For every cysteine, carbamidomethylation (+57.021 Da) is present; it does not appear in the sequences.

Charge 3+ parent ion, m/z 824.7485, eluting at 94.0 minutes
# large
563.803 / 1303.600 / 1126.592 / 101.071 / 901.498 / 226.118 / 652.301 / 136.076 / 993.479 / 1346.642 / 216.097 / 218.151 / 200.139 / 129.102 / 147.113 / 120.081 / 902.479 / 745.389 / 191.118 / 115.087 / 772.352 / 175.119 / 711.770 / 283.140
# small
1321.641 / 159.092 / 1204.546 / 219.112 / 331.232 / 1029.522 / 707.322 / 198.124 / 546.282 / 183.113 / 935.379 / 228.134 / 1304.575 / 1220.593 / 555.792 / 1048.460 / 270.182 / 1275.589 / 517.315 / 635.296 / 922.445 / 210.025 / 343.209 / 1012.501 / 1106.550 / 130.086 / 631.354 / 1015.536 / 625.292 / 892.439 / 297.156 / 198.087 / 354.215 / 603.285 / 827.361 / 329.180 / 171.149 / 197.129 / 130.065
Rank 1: VGIYSPHTAYDAAPQGVNNWLAK
Probability: 0.99
Elemental formula: C113H166N30O33 | Mass error: +0.1 ppm | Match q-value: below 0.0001 | Protein: NIF3-like protein 1 (NIF3L1, Q9GZT8) | Taxon: Homo sapiens | Precursor neutral mass: 2471.224 Da | Order not fixed by the main ion series: V1-I3, Y4-D11, P14-Q15, G16-V17
Ions assigned:
  147.113 y1
  218.151 y2
  331.232 y3
  517.315 y4
  631.354 y5
  745.389 y6
  901.498 y8
  1126.592 y10
  563.803 y10++
  270.182 b3
  1204.546 b11
  1275.589 b12
  1346.642 b13
  130.086 y1-NH3
  200.139 y2-H2O
  1012.501 y9-NH3
  129.102 a2
  198.124 int(PQ-CO)
  226.118 int(PQ)
  283.140 int(PQG)
  297.156 int(APQ)
  101.071 Q immonium
  136.076 Y immonium
  159.092 W immonium

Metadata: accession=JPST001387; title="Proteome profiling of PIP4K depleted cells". In terms of species, the sample is from Homo sapiens. The sample: strain: U2OS; material: cells. enzyme=trypsin. Instrument used: Q Exactive.